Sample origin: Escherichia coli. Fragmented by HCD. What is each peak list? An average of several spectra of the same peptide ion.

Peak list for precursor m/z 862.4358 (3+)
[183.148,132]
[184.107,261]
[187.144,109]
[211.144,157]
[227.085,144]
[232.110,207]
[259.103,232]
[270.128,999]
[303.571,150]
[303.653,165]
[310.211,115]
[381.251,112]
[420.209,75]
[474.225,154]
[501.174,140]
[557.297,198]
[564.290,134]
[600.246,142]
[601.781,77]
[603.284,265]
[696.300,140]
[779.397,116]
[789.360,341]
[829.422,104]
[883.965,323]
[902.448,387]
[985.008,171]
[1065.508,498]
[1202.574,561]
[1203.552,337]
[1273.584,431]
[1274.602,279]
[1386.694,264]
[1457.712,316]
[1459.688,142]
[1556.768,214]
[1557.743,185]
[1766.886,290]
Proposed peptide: QMSGNVTTPIVALAHYLWGNGAER
Certainty: 0.90
Competing matches: none
Modifications: none
Chemical formula: C114H177N33O34S
Calculated mass: 2584.2856 Da
Identified fragments: {"183.15": "internal PI-CO", "211.14": "internal PI", "232.11": "a2", "259.10": "internal SGN", "310.21": "internal PIV", "381.25": "internal PIVA", "501.17": "b5-NH3", "600.25": "b6-NH3", "601.78": "y10++", "603.28": "y6", "789.36": "y7", "883.97": "y16++", "902.45": "y8", "985.01": "y18++", "1065.51": "y9", "1202.57": "y10", "1273.58": "y11", "1274.60": "y11 isotope", "1386.69": "y12", "1457.71": "y13", "1556.77": "y14", "1766.89": "y16"}